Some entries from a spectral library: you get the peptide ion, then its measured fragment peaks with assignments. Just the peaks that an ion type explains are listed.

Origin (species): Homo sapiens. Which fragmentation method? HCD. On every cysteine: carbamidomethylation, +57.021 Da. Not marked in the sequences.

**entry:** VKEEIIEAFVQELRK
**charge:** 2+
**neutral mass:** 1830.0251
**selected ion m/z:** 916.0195
mz	rel. int.	assignment
129.102	637	y1-18
147.113	102	y1
228.170	191	b2
259.093	103	int(EE)
303.214	44	y2
339.204	84	b3-18
357.214	156	b3
372.176	190	int(EEI)
416.299	106	y3
468.248	71	b4-18
486.255	192	b4
545.346	86	y4
571.348	120	a5
599.341	338	b5
673.398	193	y5
684.434	72	a6
712.419	193	b6
772.468	192	y6
793.436	42	y13-18(2+)
802.442	263	y13(2+)
841.463	117	b7
866.492	147	y14(2+)
907.008	45	precursor-18(2+)
907.509	94	precursor-17(2+)
912.505	108	b8
919.540	333	y7
990.575	537	y8
1119.615	851	y9
1232.701	1000	y10
1345.792	400	y11
1474.836	335	y12
1603.869	385	y13
Estimated confidence: 99%

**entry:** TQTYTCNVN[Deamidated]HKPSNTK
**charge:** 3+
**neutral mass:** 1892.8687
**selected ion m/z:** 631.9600
mz	rel. int.	assignment
136.076	230	immonium Y
147.113	146	y1
185.091	39	int(PS)
202.118	47	a2
212.103	133	b2-18
213.086	93	b2-17
230.114	1000	b2
230.149	43	y2-18
237.123	695	int(TY-28)
248.160	125	y2
262.085	43	int(TC)
265.117	199	int(TY)
266.160	93	int(HK)
313.151	127	b3-18
331.160	136	b3
362.205	42	y3
406.225	335	y7(2+)
449.236	43	y4
489.177	42	int(CNVN[Deamidated])
528.280	100	y5-18
546.288	986	y5
570.292	91	y10(2+)
625.958	161	precursor-18(3+)
650.307	260	y11(2+)
674.382	199	y6
691.826	141	y12-18(2+)
700.831	566	y12(2+)
773.360	147	y13-18(2+)
782.363	537	y13(2+)
811.446	338	y7
823.882	276	y14-18(2+)
824.384	324	y14-18(2+) isotope
832.887	989	y14(2+)
888.403	152	y15-17(2+)
926.469	210	y8
1139.578	47	y10
Estimated confidence: 85%